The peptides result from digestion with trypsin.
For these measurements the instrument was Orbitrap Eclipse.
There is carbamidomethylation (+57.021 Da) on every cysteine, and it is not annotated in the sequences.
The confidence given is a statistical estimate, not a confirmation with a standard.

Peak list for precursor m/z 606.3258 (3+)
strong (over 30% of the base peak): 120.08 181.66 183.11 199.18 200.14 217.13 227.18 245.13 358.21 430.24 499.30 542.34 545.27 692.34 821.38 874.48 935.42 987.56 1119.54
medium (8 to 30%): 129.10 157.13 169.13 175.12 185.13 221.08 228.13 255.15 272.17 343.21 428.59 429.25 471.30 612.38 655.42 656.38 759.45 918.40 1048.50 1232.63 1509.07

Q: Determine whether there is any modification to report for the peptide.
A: None to report.

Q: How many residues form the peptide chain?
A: A total of 16 residues.

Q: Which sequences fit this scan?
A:
#1 NLPFLIAINEFDSAPR	secure, 99%

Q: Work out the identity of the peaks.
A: 120.08 Imm-F, 157.13 int. IA-28, 175.12 y1, 185.13 int. IA, 199.18 int. LI-28, 200.14 a2, 217.13 int. PF-28, 227.18 int. LI, 228.13 b2, 245.13 int. PF, 255.15 y2-17, 272.17 y2, 343.21 y3, 358.21 int. LPF, 430.24 y4, 471.30 int. LPFL, 542.34 int. PFLIA, 545.27 y5, 655.42 int. PFLIAI, 692.34 y6, 821.38 y7, 918.40 y8-17, 935.42 y8, 1048.50 y9, 1119.54 y10, 1232.63 y11